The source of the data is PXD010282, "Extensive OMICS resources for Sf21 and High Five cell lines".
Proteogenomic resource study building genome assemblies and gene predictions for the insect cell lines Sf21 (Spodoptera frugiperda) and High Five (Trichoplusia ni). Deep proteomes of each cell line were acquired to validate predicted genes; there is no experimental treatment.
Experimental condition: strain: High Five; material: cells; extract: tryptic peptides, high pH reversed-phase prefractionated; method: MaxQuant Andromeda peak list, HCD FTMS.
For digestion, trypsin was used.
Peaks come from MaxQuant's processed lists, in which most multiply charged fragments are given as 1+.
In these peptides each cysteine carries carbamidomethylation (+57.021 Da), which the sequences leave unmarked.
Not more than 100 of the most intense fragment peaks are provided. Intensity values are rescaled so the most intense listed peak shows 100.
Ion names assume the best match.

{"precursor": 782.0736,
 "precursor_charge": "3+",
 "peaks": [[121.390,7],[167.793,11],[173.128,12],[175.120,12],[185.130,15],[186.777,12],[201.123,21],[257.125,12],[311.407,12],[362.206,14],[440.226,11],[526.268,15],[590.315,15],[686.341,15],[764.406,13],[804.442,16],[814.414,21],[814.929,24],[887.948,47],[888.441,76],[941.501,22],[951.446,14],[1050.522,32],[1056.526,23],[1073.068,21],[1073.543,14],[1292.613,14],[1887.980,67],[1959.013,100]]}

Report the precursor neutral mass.
2343.199 Da, where the mass equals 3 times (m/z − 1.00728).

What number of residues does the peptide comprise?
A total of 21 residues.

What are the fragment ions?
175.120 is y1+ | 590.315 is y5+ | 804.442 is y7+ | 941.501 is y8+ | 1056.526 is y9+ | 814.414 is y14++ | 887.948 is y15++ | 1887.980 is y16+ | 1959.013 is y17+ | 201.123 is b2+ | 173.128 is a2+ | 185.130 is internal AI | 257.125 is internal NAA | 362.206 is internal IFT

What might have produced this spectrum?
VTNAAIFTVNKEDHTLGNMIR - confident

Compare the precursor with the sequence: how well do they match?
The calculated value is m/z 782.0741, and the resulting error is -0.7 ppm.